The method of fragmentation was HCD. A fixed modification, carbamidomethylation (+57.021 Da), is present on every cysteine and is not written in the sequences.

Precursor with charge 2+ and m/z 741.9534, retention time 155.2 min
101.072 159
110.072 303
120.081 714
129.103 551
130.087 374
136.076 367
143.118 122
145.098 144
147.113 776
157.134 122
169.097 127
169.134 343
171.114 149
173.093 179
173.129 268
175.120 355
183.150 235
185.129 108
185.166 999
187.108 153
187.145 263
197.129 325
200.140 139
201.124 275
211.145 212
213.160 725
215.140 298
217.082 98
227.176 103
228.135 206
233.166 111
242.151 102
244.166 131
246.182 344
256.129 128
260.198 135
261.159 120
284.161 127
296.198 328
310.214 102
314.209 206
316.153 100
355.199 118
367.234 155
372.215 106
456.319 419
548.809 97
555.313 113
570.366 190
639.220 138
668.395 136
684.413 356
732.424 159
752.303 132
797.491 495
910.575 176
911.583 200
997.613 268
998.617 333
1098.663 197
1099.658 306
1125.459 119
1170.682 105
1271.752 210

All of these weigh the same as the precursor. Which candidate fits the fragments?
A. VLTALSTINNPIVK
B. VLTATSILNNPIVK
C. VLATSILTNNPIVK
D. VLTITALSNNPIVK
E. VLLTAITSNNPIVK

Candidate B: VLTATSILNNPIVK. Matched ions (b and y): 9 for A, 11 for B, 7 for C, 7 for D and 6 for E.

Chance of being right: 0.99
Annotation:
* 185.17 = a2
* 147.11 = y1
* 213.16 = b2
* 129.10 = y1-18
* 797.49 = y7
* 456.32 = y4
* 130.09 = y1-17
* 684.41 = y6
* 246.18 = y2
* 998.62 = y9 iso1
* 296.20 = b3-18
* 997.61 = y9
* 314.21 = b3
* 911.58 = y8 iso1
* 1098.66 = y10
* 570.37 = y5
* 910.58 = y8
* 367.23 = b4-18
* 668.40 = b7-18
* 555.31 = b6-18
* 310.21 = int(PIV)